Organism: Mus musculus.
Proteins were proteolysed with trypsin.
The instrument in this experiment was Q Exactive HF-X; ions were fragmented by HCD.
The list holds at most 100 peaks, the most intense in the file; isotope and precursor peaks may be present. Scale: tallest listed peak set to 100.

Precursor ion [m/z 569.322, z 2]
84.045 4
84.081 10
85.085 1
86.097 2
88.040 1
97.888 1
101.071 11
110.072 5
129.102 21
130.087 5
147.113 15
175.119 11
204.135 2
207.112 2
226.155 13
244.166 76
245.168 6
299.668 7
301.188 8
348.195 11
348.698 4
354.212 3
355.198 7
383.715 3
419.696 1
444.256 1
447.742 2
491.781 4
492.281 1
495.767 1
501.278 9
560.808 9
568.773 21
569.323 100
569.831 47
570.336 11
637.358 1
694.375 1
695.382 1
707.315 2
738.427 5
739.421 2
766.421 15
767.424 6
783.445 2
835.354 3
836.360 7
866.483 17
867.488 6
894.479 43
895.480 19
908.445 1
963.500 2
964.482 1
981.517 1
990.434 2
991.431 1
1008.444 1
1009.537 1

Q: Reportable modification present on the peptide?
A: No modification to report.

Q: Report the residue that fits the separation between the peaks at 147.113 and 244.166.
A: Taking the difference yields 97.053, in agreement with proline (P), residue mass 97.053.

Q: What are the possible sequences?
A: RLSSGPPAQPK (high, 99%)

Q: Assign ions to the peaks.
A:
* 84.045 = Q-NH3 immonium
* 84.081 = K-NH3 immonium
* 85.085 = K-NH3 immonium 13C
* 86.097 = L/I immonium
* 101.071 = Q immonium
* 129.102 = y1-H2O
* 130.087 = y1-NH3
* 147.113 = y1
* 226.155 = y2-H2O
* 244.166 = y2
* 245.168 = y2 13C
* 299.668 = b6++
* 348.195 = b7++
* 348.698 = b7++ 13C
* 354.212 = y3-H2O
* 355.198 = y3-NH3
* 383.715 = b8++
* 444.256 = b4
* 447.742 = b9++
* 501.278 = b5
* 560.808 = prec-NH3++
* 569.323 = prec++
* 695.382 = b7
* 738.427 = a8
* 766.421 = b8
* 767.424 = b8 13C
* 866.483 = a9
* 867.488 = a9 13C
* 894.479 = b9
* 895.480 = b9 13C

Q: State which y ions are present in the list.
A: y1 and y2.